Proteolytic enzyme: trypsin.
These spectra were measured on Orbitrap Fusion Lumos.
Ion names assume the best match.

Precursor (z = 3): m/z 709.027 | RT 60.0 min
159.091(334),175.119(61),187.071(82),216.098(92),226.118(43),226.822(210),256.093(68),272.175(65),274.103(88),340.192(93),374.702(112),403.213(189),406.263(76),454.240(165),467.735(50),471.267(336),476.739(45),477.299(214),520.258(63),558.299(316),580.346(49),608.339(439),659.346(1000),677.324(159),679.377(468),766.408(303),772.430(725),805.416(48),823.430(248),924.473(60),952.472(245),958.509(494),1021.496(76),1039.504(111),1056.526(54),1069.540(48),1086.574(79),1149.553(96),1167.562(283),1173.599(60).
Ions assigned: imm W 159.091, y1 175.119, internal-GE 187.071, internal-SQ 216.098, internal-PQ 226.118, internal-SGE-H2O 256.093, internal-SGE 274.103, b1 406.263, y4-NH3 454.240, y4 471.267, b2 477.299, y5 558.299, a3 580.346, b3 608.339, y6 659.346, b4 679.377, b5 766.408, y7 772.430, b6-H2O 805.416, b6 823.430, a7 924.473, b7 952.472, y8 958.509, b8-H2O 1021.496, b8 1039.504, y9-NH3 1069.540, y9 1086.574, b9-H2O 1149.553, b9 1167.562, y10 1173.599
Potential peptides:
  (tmtpro)-TAMASGESQWITSPQAR	0.99
Formula: C84[13C]7H146N24[15N]2O30S | Theoretical neutral mass: 2124.0594 Da | Observed mass: 2124.059 Da